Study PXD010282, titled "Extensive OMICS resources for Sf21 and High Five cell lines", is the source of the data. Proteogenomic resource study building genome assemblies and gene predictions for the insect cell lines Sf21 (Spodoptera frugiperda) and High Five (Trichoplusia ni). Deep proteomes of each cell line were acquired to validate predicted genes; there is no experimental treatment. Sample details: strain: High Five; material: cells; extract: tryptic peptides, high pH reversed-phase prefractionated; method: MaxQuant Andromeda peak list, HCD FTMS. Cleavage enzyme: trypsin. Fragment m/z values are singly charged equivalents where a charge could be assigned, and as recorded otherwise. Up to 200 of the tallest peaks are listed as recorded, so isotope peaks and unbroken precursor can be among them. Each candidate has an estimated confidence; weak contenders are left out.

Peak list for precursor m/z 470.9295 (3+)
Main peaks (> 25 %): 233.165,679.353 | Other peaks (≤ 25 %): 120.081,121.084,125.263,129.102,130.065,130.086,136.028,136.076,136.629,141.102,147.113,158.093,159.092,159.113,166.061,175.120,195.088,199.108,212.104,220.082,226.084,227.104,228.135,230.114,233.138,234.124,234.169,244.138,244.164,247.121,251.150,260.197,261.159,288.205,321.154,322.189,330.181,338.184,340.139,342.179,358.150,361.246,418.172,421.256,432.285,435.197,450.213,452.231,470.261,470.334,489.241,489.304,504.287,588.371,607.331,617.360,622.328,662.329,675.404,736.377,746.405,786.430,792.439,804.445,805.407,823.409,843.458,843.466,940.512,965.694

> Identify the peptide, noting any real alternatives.
LHAVWESVGATLK
Chance of being right: 0.99
Alternative assignments: none close

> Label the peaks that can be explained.
| m/z | ion |
|---|---|
| 129.102 | y1-H2O |
| 130.086 | y1-NH3 |
| 147.113 | y1 |
| 159.092 | imm(W) |
| 233.138 | b2-H2O |
| 251.150 | b2 |
| 260.197 | y2 |
| 322.189 | b3 |
| 361.246 | y3 |
| 421.256 | b4 |
| 432.285 | y4 |
| 489.304 | y5 |
| 588.371 | y6 |
| 607.331 | b5 |
| 675.404 | y7 |
| 736.377 | b6 |
| 786.430 | y8-H2O |
| 804.445 | y8 |
| 805.407 | b7-H2O |
| 823.409 | b7 |

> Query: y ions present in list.
y1, y2, y3, y4, y5, y6, y7 and y8.

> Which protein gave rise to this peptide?
Protein disulfide-isomerase A6 homolog (LOC118268073, A0A9R0EJ32, Spodoptera frugiperda), residues 164 to 176; the same sequence is also encoded elsewhere (other genes: 3).

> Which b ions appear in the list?
b2, b3, b4, b5, b6 and b7.